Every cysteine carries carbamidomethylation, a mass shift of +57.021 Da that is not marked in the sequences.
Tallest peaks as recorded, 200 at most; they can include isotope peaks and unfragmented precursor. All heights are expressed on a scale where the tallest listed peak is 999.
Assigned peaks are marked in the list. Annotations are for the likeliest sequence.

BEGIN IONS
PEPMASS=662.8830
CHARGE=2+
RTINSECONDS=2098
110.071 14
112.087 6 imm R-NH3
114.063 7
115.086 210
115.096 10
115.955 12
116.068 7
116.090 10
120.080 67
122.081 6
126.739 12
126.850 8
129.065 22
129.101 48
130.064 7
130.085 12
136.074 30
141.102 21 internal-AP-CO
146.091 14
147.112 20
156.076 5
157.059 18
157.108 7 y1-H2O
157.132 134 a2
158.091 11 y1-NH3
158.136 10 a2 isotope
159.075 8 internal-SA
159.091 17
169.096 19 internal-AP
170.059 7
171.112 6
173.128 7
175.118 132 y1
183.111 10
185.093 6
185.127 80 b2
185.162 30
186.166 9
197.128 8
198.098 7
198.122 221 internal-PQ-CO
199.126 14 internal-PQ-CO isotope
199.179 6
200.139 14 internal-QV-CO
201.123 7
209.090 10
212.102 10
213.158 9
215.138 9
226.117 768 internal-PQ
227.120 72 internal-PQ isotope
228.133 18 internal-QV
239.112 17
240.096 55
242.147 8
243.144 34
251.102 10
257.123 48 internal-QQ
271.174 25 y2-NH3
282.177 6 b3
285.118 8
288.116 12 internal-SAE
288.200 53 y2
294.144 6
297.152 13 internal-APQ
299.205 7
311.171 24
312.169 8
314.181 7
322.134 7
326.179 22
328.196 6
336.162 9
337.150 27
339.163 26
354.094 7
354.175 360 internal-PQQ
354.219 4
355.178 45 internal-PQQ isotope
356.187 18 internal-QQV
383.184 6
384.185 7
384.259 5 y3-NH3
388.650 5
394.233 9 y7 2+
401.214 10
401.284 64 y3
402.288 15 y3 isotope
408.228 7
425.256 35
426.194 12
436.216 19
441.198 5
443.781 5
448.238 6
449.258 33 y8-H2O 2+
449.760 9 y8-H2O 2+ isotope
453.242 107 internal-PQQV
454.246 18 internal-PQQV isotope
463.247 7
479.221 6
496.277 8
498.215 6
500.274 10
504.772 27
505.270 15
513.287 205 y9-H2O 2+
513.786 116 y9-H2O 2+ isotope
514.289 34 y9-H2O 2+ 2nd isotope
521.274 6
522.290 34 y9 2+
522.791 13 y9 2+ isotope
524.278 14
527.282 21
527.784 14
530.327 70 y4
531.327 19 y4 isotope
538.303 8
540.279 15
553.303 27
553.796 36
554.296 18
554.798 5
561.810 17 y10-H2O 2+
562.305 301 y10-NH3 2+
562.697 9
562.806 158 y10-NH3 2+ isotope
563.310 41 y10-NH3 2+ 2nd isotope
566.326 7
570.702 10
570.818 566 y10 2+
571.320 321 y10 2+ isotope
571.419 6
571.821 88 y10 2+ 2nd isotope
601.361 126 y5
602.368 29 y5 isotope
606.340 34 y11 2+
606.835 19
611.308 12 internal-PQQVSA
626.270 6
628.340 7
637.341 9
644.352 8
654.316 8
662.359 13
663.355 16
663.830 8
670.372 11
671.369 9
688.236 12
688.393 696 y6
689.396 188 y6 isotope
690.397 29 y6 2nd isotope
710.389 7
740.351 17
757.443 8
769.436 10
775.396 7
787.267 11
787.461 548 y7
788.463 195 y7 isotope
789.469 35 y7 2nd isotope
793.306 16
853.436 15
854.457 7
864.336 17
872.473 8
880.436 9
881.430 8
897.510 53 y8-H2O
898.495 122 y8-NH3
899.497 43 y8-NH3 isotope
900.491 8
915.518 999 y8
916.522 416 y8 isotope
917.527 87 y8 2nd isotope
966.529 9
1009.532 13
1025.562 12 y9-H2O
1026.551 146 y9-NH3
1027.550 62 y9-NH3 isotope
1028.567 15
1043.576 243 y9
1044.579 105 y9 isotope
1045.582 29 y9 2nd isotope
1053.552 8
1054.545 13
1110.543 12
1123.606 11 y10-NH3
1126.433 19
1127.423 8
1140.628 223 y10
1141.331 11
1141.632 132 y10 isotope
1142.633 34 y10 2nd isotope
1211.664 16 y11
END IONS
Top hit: LAPQQVSAEILR (secure)
PTMs: none | Chemical formula: C58H101N17O18 | Theoretical neutral mass: 1323.7510 Da | Precursor error: +0.3 ppm | Backbone bonds with an ion: 11 of 11 | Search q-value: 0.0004 | Observed mass: 1323.751 Da | Residues whose order the peaks leave open: none

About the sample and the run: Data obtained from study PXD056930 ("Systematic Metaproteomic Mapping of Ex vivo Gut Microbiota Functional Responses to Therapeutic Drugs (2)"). The sample: organism: human gut metagenome; material: feces (ex vivo cultured gut microbiota). The sample was digested using trypsin. Which instrument and fragmentation? Orbitrap Exploris 480 and HCD.